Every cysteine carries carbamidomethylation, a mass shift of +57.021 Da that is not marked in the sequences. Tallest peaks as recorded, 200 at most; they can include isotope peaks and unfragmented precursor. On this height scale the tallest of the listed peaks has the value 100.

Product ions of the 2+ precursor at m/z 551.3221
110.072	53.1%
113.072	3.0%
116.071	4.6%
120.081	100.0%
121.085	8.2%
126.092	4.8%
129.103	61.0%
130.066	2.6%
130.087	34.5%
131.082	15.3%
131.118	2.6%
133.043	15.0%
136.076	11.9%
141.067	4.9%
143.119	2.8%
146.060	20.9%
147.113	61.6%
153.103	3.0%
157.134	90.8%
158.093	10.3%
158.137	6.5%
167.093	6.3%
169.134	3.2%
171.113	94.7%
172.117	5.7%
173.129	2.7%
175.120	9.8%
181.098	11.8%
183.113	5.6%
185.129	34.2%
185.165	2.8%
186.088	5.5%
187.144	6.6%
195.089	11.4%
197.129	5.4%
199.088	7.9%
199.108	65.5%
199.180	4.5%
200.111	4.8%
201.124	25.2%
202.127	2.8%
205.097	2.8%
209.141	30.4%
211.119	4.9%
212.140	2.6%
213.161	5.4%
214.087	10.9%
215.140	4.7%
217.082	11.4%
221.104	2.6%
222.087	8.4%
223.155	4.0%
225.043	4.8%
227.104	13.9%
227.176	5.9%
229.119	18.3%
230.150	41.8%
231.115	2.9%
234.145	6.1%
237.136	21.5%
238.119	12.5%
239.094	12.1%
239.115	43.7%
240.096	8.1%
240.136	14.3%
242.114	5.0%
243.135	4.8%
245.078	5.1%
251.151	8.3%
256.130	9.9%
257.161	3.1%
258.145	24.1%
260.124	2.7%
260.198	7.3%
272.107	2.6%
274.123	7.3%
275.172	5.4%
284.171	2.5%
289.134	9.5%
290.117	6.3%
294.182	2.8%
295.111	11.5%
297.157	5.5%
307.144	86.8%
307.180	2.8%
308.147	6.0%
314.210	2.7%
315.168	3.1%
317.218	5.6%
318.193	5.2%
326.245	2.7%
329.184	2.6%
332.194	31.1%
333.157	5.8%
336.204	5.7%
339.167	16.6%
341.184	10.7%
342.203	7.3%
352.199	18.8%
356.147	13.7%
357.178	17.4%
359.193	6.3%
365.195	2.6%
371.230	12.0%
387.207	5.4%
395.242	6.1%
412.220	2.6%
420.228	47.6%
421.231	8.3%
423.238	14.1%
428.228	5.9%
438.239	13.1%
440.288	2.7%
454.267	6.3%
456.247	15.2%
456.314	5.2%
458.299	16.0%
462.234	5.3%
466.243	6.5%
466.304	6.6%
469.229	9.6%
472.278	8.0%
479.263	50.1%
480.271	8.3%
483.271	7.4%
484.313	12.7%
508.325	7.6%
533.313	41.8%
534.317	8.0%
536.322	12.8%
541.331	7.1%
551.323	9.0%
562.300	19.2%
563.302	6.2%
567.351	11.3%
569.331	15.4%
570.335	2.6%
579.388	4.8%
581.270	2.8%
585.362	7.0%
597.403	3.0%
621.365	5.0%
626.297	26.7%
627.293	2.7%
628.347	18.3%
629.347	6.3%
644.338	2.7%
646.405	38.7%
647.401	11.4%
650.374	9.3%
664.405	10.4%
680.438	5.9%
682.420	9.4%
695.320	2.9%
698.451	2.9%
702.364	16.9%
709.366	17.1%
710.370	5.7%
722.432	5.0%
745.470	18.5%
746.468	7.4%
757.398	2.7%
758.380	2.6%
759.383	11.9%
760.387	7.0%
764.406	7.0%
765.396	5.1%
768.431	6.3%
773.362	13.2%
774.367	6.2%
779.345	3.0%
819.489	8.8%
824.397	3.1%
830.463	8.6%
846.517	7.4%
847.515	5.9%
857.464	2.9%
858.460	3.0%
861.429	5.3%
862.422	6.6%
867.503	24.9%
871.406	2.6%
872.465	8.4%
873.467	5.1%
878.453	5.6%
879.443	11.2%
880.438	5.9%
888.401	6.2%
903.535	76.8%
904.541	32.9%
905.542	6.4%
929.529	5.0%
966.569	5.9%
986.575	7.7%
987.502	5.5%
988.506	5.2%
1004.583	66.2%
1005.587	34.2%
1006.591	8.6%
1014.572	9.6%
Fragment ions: y1 = 147.113, y2 = 307.144, y3 = 420.228, y4 = 533.313, y6 = 745.470, y7 = 846.517, y8 = 903.535, y9 = 1004.583, b2 = 199.108, b3 = 256.130, b4 = 357.178, b5 = 456.247, b6 = 569.331, b7 = 682.420, y1-H2O = 129.103, y1-NH3 = 130.087, y2-H2O = 289.134, y2-NH3 = 290.117, y9-H2O = 986.575, b2-H2O = 181.098, b3-H2O = 238.119, b4-H2O = 339.167, b5-H2O = 438.239, b7-H2O = 664.405, a2 = 171.113, a4 = 329.184, prec++ = 551.323, int GTV-H2O = 240.136, int TGT-H2O = 242.114, int GTV = 258.145, int TGT = 260.124, int TVI = 314.210, int VIL = 326.245, int TGTV = 359.193, int GTVI = 371.230, int LLC = 387.207, imm(C(cam)) = 133.043, a2 M+1 = 172.117, b2 M+1 = 200.111, y2 M+1 = 308.147, y3 M+1 = 421.231, y4 M+1 = 534.317, b6 M+1 = 570.335, y6 M+1 = 746.468, y7 M+1 = 847.515, y8 M+1 = 904.541, y8 M+2 = 905.542, y9 M+1 = 1005.587, y9 M+2 = 1006.591
What it could be:
  PTGTVILLCK - 99%
Elemental formula: C49H88N12O14S
Theoretical neutral mass: 1100.6264 Da
Mass error: +3.0 ppm
From protein: Superkiller complex protein 2 (SKIC2, Q15477)
Protein positions: 711-720
Species: Homo sapiens
Order taken from the database: none

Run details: Derived from Homo sapiens. Recorded for this sample: strain: HEK293T; material: cells; method: Q Exactive, data-dependent MS/MS. Fragmentation | HCD.